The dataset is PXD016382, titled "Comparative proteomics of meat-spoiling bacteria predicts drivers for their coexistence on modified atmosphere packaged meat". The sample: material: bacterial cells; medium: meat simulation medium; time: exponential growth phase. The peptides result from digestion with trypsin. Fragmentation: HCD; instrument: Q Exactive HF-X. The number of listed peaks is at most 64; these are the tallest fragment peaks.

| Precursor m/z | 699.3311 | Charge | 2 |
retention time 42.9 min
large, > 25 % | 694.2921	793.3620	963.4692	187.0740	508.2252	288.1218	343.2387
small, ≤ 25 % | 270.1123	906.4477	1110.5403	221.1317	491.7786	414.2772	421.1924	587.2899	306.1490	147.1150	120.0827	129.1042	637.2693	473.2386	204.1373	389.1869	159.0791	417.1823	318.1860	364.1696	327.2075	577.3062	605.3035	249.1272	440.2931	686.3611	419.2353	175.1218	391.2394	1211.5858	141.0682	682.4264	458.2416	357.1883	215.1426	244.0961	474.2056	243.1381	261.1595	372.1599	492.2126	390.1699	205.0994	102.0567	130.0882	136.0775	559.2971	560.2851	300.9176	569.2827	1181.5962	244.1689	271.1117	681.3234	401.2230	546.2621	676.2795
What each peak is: 147.1150: y1 +K, 204.1373: y2 +G, 364.1696: y3 +C(+57.02), 421.1924: y4 +G, 508.2252: y5 +S, 637.2693: y6 +E, 694.2921: y7 +G, 793.3620: y8 +V, 906.4477: y9 +L, 963.4692: y10 +G, 1110.5403: y11 +F, 1211.5858: y12 +T, 187.0740: b2 +GE, 288.1218: b3 +T, 492.2126: b5 +FG, 605.3035: b6 +L, 129.1042: y1-H2O, 130.0882: y1-NH3, 676.2795: y7-H2O, 270.1123: b3-H2O, 417.1823: b4-H2O, 474.2056: b5-H2O, 587.2899: b6-H2O, 686.3611: b7-H2O, 159.0791: a2, 577.3062: a6, 205.0994: internal FG, 221.1317: internal TF-CO, 249.1272: internal TF, 306.1490: internal TFG, 318.1860: internal FGL, 327.2075: internal GLVG, 419.2353: internal TFGL, 102.0567: imm(E), 120.0827: imm(F)
Peptide call: GETFGLVGESGC(+57.02)GK
Match probability: 99%
Chemical formula: C58H92N16O22S; Error: +13.1 ppm; Share of listed intensity explained: 77%; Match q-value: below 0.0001; Stretches of unproven order: G1-E2